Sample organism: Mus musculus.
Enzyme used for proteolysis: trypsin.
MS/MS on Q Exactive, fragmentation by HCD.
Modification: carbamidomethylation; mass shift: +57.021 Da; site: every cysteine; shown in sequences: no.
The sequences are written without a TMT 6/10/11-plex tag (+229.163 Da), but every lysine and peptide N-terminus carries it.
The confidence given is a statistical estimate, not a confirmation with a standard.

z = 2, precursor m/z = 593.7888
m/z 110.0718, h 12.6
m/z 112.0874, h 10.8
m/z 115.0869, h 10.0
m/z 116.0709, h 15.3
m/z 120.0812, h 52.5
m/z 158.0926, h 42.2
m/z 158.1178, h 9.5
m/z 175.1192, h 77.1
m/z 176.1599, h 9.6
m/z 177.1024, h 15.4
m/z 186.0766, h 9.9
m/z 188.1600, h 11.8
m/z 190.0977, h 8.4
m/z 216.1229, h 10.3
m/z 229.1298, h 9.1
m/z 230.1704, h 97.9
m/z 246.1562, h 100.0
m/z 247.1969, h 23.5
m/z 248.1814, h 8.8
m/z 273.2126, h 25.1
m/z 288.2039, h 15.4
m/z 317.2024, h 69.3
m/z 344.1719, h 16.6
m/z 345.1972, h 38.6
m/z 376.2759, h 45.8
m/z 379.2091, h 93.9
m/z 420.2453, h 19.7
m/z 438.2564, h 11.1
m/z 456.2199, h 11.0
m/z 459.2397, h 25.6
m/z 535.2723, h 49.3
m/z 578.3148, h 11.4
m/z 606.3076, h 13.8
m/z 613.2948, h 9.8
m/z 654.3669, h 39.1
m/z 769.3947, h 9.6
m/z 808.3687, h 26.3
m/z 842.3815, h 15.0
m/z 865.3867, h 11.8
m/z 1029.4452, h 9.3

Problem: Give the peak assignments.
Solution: 230.1704 [whole tag]; 379.2091 [y(3)]; 175.1192 [y(1)]; 317.2024 [a(1)]; 120.0812 [immonium F]; 158.0926 [y(1)-NH3]; 345.1972 [b(1)]; 808.3687 [b(5)]; 459.2397 [b(2)]; 842.3815 [y(7)]; 606.3076 [b(3)]; 865.3867 [b(6)]; 578.3148 [a(3)]; 112.0874 [immonium R-NH3]

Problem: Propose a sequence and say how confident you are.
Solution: N(+0.98)NFSDGFR [0.99]